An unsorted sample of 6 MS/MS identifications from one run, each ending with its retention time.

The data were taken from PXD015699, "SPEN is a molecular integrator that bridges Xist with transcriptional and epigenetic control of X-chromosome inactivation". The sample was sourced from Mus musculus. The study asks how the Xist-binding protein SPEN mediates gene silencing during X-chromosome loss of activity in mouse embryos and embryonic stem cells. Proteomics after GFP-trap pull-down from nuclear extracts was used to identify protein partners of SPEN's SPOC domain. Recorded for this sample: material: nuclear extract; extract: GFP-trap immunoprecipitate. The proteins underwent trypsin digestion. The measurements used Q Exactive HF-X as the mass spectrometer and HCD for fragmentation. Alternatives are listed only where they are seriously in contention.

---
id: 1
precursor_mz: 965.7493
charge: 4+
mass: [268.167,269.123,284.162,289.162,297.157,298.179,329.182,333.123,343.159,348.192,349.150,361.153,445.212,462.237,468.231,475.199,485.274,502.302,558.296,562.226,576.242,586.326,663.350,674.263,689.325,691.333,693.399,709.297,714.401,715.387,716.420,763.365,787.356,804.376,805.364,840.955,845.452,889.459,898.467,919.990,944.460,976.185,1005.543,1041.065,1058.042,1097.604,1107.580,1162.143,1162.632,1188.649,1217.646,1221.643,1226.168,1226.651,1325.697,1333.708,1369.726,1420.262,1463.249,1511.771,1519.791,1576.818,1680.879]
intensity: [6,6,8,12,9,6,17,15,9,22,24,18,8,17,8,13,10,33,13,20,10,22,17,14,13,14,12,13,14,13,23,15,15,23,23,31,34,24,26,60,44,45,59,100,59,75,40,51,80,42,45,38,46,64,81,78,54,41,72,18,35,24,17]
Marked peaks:
y4 502.302
y6 716.420
y10 1188.649
y11 1325.697
y11++ 663.350
y14++ 840.955
y15++ 898.467
y17++ 1005.543
y18++ 1041.065
y19++ 1097.604
y20++ 1162.143
y21++ 1226.168
y23++ 1333.708
y23+++ 889.459
y26++ 1463.249
y27++ 1519.791
b3 361.153
b4 475.199
b5 562.226
b6 709.297
y4-NH3 485.274
y21-NH3++ 1217.646
b7-H2O 804.376
b7-NH3 805.364
int(TIN) 329.182
int(MNS) 333.123
int(LDN) 343.159
int(SFL) 348.192
int(NSF) 349.150
int(NSFL) 462.237
First choice: TQMNSFLLSTASQQEIATLDNKIHETIETINQLK
Conf.: confident, 99%
RT: 99.1 min

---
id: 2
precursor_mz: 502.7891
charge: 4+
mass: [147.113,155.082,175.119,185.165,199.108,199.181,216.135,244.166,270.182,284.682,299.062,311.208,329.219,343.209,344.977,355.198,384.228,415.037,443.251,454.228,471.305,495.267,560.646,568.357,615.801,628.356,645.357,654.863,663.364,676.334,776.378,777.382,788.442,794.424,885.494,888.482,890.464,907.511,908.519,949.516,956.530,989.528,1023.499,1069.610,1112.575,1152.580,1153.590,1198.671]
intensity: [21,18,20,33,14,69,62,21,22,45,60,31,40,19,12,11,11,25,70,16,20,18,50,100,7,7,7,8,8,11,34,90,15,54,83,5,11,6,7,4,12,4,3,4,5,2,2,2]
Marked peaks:
y1 175.119
y3 343.209
y4 471.305
y5 568.357
y5++ 284.682
y7 788.442
y8 885.494
y8++ 443.251
y9 956.530
y10 1069.610
y12++ 663.364
y15+++ 560.646
b2 216.135
b3 329.219
y12-NH3++ 654.863
b2-NH3 199.108
b3-H2O 311.208
int(PG) 155.082
int(PEK) 355.198
First choice: SKLPEKQQLAPGYPKAPR
Conf.: confident, 99%
RT: 33.2 min

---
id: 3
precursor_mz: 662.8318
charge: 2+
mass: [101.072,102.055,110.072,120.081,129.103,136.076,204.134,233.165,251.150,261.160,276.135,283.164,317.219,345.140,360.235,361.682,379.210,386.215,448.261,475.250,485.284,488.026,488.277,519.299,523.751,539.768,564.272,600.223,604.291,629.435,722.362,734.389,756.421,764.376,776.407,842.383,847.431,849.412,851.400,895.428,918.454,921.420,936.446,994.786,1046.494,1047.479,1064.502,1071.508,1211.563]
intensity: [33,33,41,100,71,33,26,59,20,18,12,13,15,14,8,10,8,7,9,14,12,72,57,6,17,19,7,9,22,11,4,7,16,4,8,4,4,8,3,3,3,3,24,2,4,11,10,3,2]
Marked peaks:
y2 204.134
y3 317.219
y4 448.261
y5 519.299
y7 734.389
y8 849.412
y9 936.446
y10 1064.502
y11 1211.563
b2 261.160
y1-H2O 129.103
y10-H2O 1046.494
y10-NH3 1047.479
y10-H2O++ 523.751
a2 233.165
immonium Q 101.072
immonium F 120.081
First choice: LFQSDTNAMLGK
Conf.: confident, 99%
RT: 52.1 min

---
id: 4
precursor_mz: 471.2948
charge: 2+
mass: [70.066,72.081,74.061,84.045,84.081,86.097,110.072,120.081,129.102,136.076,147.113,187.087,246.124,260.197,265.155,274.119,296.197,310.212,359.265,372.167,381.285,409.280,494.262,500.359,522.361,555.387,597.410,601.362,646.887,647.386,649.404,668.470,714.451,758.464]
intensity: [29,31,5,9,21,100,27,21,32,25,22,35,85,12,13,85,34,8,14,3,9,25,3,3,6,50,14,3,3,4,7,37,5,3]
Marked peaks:
y1 147.113
y2 260.197
y3 359.265
y5 555.387
y6 668.470
b2 274.119
y1-H2O 129.102
a2 246.124
int(PVV) 296.197
int(LPV) 310.212
int(LPVV) 409.280
immonium P 70.066
immonium V 72.081
immonium K-NH3 84.081
immonium L/I 86.097
First choice: SWLPVVIK
Conf.: confident, 99%
RT: 70.2 min

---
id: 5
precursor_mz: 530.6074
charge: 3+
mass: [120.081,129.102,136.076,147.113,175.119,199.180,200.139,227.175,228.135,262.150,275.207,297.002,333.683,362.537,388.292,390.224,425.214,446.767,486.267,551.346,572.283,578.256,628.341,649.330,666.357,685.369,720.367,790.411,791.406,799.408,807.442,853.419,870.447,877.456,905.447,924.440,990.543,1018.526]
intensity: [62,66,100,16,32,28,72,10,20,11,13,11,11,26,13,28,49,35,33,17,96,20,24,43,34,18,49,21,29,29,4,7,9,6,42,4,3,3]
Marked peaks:
y1 175.119
y2 262.150
y3 425.214
y4 572.283
y5 685.369
y6 799.408
y7 870.447
b4 486.267
b5 649.330
b6 720.367
b7 791.406
b8 905.447
b9 1018.526
y7-NH3 853.419
a8 877.456
a9 990.543
int(NI-CO) 200.139
int(NI) 228.135
immonium F 120.081
immonium Y 136.076
First choice: RISEYAANIFYSR
Conf.: confident, 99%
RT: 54.3 min

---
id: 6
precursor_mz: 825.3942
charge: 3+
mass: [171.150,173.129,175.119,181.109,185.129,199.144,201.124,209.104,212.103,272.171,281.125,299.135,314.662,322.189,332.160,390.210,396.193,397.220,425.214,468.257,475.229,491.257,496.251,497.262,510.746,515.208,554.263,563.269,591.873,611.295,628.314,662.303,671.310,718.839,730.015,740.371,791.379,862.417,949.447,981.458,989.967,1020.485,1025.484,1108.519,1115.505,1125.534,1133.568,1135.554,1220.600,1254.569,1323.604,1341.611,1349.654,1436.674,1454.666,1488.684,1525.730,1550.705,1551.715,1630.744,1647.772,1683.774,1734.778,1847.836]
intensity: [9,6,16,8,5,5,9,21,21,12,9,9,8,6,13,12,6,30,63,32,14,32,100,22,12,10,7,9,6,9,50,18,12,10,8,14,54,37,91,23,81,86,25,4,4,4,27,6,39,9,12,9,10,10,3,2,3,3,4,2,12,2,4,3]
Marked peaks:
y1 175.119
y3 390.210
y4 491.257
y5 628.314
y5++ 314.662
y6 791.379
y6++ 396.193
y7 862.417
y8 949.447
y8++ 475.229
y9 1020.485
y9++ 510.746
y10 1133.568
y11 1220.600
y12 1349.654
y13 1436.674
y13++ 718.839
y14 1550.705
y15 1647.772
y18++ 989.967
y19++ 1025.484
b4 425.214
b5 496.251
b7 740.371
b11 1125.534
b11++ 563.269
b12 1254.569
b13 1341.611
b13++ 671.310
b15 1525.730
y5-NH3 611.295
y15-NH3 1630.744
y18-NH3++ 981.458
b11-H2O++ 554.263
b13-H2O 1323.604
b13-H2O++ 662.303
a4 397.220
a5 468.257
int(SL-CO) 173.129
int(HA-CO) 181.109
int(LA) 185.129
int(SL) 201.124
int(HA) 209.104
int(PN) 212.103
int(SPN-H2O) 281.125
int(SPN) 299.135
int(LHA) 322.189
int(PFS) 332.160
int(PNSES) 515.208
y14 13C 1551.715
First choice: SSLHAPFSPNSESLASAYHTNTR
Conf.: confident, 99%
RT: 49.6 min